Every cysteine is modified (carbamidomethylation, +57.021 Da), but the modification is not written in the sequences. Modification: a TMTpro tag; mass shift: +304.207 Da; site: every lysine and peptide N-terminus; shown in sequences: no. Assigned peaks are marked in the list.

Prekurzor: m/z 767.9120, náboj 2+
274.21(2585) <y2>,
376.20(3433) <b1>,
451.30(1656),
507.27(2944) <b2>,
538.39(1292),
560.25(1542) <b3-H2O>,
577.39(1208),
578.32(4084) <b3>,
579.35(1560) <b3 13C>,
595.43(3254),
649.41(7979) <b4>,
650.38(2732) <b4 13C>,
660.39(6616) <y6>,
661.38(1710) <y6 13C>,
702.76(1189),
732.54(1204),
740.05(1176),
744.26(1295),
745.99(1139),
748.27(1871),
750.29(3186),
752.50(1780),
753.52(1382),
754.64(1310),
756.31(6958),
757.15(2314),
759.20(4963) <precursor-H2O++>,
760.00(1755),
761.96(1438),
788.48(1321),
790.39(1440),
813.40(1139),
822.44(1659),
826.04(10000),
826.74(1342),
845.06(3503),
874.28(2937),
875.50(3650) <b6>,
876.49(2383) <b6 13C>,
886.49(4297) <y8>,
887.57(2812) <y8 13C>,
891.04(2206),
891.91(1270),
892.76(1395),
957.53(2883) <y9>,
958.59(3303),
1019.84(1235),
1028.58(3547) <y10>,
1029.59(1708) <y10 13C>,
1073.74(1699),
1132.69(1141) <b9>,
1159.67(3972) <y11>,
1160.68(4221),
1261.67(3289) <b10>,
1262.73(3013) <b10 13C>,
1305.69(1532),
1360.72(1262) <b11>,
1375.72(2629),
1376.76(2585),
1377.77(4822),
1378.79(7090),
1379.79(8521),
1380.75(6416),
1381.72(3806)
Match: AMAAPESGLEVR
Estimated probability: 99%
Mods: only the fixed ones
Elemental formula: C59[13C]7H112N16[15N]2O21S
Theoretical neutral mass: 1533.8146 Da
Intensity explained: 40%
Backbone bonds with an ion: 8 of 11
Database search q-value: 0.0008
Protein match: Segment polarity protein dishevelled homolog DVL-2 (DVL2, O14641)
Residues: 429-440
Observed mass: 1533.809 Da

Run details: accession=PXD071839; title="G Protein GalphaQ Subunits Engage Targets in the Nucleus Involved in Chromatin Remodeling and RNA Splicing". The sample comes from Homo sapiens. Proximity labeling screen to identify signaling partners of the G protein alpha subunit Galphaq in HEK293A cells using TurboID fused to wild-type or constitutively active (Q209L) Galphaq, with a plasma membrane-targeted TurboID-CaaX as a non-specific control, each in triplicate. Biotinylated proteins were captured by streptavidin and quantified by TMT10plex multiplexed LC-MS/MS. Experimental condition: strain: HEK293A; material: cells; extract: streptavidin pulldown of biotinylated proteins; multiplexed conditions: Galphaq(Q209L)-TurboID, Galphaq(wild type)-TurboID, TurboID-CaaX control. The proteins underwent trypsin digestion. Instrument used: Orbitrap Fusion. Fragmentation used: CID. Fragment tolerance: 0.5 m/z.